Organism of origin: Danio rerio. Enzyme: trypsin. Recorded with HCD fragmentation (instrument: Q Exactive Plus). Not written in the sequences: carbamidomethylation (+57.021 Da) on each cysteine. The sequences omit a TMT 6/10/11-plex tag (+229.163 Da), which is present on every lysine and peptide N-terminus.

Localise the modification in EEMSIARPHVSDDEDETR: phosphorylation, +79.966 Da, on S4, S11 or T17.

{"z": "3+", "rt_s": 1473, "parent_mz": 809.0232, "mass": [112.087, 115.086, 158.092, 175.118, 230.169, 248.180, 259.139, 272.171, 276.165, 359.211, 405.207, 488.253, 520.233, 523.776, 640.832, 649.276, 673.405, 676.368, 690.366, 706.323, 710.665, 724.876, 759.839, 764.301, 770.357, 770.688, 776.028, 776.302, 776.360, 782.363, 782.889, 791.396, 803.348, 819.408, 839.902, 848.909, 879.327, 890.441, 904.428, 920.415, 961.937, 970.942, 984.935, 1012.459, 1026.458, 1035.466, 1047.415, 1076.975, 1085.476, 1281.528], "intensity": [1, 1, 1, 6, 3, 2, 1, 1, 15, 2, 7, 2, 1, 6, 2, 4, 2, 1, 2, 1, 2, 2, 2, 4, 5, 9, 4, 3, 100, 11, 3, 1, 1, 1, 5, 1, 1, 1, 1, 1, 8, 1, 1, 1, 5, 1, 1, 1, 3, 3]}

The modified residue is S11: EEMSIARPHVS[Phospho]DDEDETR. y2 at 276.165, y3 at 405.207 and y5 at 649.276 can be matched with the modification on S11, but not with it on T17. b7++ at 523.776, b9++ at 640.832 and b10++ at 690.366 can be matched with the modification on S11, but not with it on S4.

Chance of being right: 99%
Annotation: imm R-NH3 (112.087) | y1-NH3 (158.092) | y1 (175.118) | tag ion (230.169) | y2-NH3 (259.139) | y2 (276.165) | b1 (359.211) | y3 (405.207) | b2 (488.253) | y4 (520.233) | b7++ (523.776) | b9++ (640.832) | y5 (649.276) | b10++ (690.366) | b4 (706.323) | b11-H3PO4++ (724.876) | y6 (764.301) | parent-H3PO4+++ (776.360) | parent-NH3+++ (803.348) | b5 (819.408) | b13-H3PO4++ (839.902) | y7 (879.327) | b6 (890.441) | b14-H3PO4++ (904.428) | y16-H3PO4++ (920.415) | b15-H3PO4++ (961.937) | y17-H3PO4++ (984.935) | b16-H3PO4++ (1026.458) | y9-H3PO4 (1047.415) | b17-H3PO4++ (1076.975) | y11-H3PO4 (1281.528)